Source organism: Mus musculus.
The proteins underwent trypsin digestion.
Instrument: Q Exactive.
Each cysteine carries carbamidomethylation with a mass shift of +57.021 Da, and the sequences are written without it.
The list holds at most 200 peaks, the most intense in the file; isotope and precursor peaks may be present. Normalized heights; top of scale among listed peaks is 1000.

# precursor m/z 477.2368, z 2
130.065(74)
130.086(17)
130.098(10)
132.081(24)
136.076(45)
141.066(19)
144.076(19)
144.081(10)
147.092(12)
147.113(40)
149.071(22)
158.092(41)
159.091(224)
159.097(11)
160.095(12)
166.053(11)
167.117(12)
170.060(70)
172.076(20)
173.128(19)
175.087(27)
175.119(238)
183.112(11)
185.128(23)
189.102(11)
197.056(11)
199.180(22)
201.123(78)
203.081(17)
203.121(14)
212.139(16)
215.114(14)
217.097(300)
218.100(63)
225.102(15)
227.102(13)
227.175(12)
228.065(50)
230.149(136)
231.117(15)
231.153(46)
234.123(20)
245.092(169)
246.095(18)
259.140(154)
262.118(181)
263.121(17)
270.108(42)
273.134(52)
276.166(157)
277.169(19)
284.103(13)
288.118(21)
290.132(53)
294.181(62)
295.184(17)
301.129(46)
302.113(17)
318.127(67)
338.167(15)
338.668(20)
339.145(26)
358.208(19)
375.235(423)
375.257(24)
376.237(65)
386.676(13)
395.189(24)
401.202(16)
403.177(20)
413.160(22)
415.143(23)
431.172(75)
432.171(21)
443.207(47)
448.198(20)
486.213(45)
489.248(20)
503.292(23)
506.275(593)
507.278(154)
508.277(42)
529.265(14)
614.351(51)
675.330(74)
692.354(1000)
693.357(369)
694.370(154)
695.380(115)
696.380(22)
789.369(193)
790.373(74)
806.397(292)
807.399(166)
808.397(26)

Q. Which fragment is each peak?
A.
ion	m/z
y1	175.12
y2	276.17
y3	375.24
y4	506.28
y5	692.35
y6	806.40
b2	262.12
b3	448.20
y1-17	158.09
y2-17	259.14
y3-17	358.21
y4-17	489.25
y5-17	675.33
y5-17^2+	338.17
y6-17	789.37
y6-17^2+	395.19
b2-17	245.09
b3-17	431.17
a2	234.12
int VT-28	173.13
int VT-18	183.11
int VT	201.12
int MV-28	203.12
int MV	231.12
int NW-28	273.13
int WM-28	290.13
int NW	301.13
int WM	318.13
int NWM	432.17
imm. W	159.09
y1-17 13C	159.10
imm. W 13C	160.10
b2-17 13C	246.10
b2 13C	263.12
y2 13C	277.17
y3 13C	376.24
y4 13C	507.28
y4 13C2	508.28
y5 13C	693.36
y6-17 13C	790.37
y6 13C	807.40
y6 13C2	808.40

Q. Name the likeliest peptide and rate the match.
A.
#1 FNWMVTR | 0.99

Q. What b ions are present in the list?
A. b2 and b3.

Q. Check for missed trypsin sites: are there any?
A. No site was missed.

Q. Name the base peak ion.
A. The ion at m/z 692.354 is y5, corresponding to the last 5 residues (WMVTR), charge 1+.

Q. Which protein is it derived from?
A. Myosin-6 (Myh6, Q02566), residues 437 to 443 (shared; other genes: 1).